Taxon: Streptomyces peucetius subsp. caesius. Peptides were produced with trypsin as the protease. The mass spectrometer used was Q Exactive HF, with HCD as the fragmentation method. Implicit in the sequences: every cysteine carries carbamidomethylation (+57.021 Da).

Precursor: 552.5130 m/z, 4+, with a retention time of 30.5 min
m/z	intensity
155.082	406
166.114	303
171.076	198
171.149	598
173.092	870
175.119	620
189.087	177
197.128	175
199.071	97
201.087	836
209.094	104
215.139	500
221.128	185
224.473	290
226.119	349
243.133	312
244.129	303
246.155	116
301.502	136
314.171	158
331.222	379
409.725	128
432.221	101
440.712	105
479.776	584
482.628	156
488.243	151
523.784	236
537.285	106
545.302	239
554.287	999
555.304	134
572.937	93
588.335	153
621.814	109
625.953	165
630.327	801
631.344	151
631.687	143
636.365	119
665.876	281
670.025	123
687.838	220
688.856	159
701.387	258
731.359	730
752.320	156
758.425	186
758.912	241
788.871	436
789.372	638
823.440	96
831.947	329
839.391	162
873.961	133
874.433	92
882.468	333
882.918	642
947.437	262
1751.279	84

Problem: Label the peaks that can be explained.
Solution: 173.092 (a2), 201.087 (b2), 630.327 (y9++), 731.359 (y11++), 882.918 (y14++), 789.372 (y12++ isotope), 175.119 (y1), 479.776 (y7++), 788.871 (y12++), 947.437 (y15++), 545.302 (y4), 687.838 (y10++), 839.391 (y13++), 314.171 (b3), 621.814 (y9-NH3++), 537.285 (y8++), 432.221 (y3)

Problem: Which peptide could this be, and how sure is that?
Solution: AEIESTDSDWDREKLQER
Estimated probability: 99%

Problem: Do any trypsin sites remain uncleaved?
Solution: 2, located after R12 and K14.

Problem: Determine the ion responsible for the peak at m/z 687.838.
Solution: Peak m/z 687.838 -> y10++: the last 10 residues (DWDREKLQER), charge 2+.